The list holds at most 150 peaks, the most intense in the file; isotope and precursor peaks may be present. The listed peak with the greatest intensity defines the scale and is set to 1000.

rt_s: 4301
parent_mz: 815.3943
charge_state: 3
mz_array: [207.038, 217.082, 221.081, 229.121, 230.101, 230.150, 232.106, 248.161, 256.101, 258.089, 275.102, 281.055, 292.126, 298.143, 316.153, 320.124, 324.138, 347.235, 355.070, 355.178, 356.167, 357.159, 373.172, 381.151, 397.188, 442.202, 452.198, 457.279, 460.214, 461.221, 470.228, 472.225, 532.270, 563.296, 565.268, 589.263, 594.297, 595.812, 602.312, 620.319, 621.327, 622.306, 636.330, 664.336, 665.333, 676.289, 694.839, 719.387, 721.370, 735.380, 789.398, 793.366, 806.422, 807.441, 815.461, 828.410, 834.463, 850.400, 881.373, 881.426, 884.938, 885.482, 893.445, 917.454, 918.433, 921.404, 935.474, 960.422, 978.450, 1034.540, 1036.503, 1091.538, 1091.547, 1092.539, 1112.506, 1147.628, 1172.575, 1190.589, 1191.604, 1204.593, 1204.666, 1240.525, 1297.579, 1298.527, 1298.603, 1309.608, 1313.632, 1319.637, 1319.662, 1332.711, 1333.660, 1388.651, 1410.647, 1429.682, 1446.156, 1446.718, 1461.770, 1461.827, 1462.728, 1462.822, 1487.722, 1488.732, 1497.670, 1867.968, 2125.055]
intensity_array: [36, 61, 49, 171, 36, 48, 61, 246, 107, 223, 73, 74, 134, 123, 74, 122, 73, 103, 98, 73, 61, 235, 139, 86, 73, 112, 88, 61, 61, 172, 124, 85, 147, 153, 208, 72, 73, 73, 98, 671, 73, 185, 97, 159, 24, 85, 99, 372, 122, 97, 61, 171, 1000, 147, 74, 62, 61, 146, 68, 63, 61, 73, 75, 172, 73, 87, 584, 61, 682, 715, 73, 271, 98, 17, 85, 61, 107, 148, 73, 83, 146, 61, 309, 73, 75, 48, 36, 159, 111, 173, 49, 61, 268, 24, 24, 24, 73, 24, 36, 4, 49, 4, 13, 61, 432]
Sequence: DGFPC[Carbamidomethyl]VLGHEGAGIVESVGSEVTK [almost certain, 99%]
PTMs: carbamidomethylation on C5 | Chemical formula: C105H166N28O37S | Calculated monoisotopic mass: 2443.1689 Da | Matched intensity: 52% | Protein's organism: Oncorhynchus mykiss | Observed mass: 2443.161 Da | Order not fixed by the main ion series: D1-F3, P4-C5, G8-H9, G11-A12, S20-E21, T23-K24
Assigned peaks: 248.161 (y_2 +TK) | 347.235 (y_3 +V) | 563.296 (y_5 +SE) | 620.319 (y_6 +G) | 719.387 (y_7 +V) | 806.422 (y_8 +S) | 935.474 (y_9 +E) | 1034.540 (y_10 +V) | 1147.628 (y_11 +I) | 1204.666 (y_12 +G) | 1332.711 (y_14 +GA) | 1461.770 (y_15 +E) | 828.410 (y_17(2+) +GH) | 1867.968 (y_19 +VL) | 2125.055 (y_21 +PC[Carbamidomethyl]) | 320.124 (b_3 +DGF) | 676.289 (b_6 +PC[Carbamidomethyl]V) | 1112.506 (b_10) | 1240.525 (b_12 +GA) | 1297.579 (b_13 +G) | 1410.647 (b_14 +I) | 230.150 (y_2-H2O) | 602.312 (y_6-H2O) | 789.398 (y_8-NH3) | 917.454 (y_9-H2O) | 918.433 (y_9-NH3) | 292.126 (a_3) | 217.082 (internal-ES) | 258.089 (internal-PC[Carbamidomethyl]) | 316.153 (internal-VES) | 357.159 (internal-PC[Carbamidomethyl]V) | 373.172 (internal-ESVG) | 381.151 (internal-GHEG) | 621.327 (y_6 isotope)

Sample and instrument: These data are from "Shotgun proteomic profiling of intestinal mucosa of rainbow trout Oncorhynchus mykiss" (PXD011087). Taxonomy: Oncorhynchus mykiss. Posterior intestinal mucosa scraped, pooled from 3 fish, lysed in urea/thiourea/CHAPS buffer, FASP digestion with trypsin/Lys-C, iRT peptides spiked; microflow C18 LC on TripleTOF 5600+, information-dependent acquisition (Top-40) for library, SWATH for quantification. Sample details: material: posterior intestinal mucosa; treatment: Yersinia ruckeri biotype 1 (CSF007-82) bath exposure; time: 3 days post exposure; extract: FASP tryptic digest. Enzymatic digestion was performed using trypsin. These spectra were measured on TripleTOF 5600.